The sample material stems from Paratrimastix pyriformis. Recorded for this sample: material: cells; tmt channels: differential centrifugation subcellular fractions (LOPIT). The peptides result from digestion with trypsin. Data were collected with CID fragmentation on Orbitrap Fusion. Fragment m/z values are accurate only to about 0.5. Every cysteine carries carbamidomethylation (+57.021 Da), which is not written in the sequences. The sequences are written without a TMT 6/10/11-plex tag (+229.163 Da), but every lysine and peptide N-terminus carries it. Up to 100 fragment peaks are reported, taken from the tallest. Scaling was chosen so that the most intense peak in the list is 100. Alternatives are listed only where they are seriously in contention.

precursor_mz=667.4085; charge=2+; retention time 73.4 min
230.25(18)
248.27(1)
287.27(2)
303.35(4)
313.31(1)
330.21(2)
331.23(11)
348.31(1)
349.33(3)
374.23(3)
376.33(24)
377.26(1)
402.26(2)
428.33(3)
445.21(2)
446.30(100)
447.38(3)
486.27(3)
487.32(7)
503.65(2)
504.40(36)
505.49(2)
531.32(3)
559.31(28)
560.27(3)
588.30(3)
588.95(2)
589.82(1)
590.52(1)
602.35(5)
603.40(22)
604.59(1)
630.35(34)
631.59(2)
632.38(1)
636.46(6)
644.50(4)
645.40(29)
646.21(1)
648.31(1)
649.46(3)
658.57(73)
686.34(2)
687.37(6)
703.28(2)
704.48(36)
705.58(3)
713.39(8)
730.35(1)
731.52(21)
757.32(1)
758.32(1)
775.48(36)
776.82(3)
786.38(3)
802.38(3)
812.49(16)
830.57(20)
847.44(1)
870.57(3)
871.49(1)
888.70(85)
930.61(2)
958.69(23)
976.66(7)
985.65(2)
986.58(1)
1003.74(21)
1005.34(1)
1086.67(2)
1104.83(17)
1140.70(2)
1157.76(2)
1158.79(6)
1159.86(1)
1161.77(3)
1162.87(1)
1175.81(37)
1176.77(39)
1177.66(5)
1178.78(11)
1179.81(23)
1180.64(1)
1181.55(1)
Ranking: {"TDLATVQK": 0.99}
Elemental formula: C53[13C]8H106N12[15N]2O18; Error: +0.4 ppm; Intensity explained: 69%; Protein match: Dynein heavy chain (PAPYR_11509, A0ABQ8U988); Organism: Paratrimastix pyriformis; Residues whose order the peaks leave open: none
Matched peaks:
a1 303.35
b1 331.23
y1 376.33
y1 13C 377.26
b2-H2O 428.33
b2 446.30
b2 13C 447.38
y2-NH3 487.32
y2 504.40
y2 13C 505.49
a3 531.32
b3 559.31
b3 13C 560.27
a4 602.35
y3 603.40
y3 13C 604.59
b4 630.35
p-H2O^2 658.57
y4 704.48
y4 13C 705.58
b5-H2O 713.39
b5 731.52
y5 775.48
b6-H2O 812.49
b6 830.57
y6-H2O 870.57
y6-H2O 13C 871.49
y6 888.70
b7 958.69
y7-H2O 985.65
y7 1003.74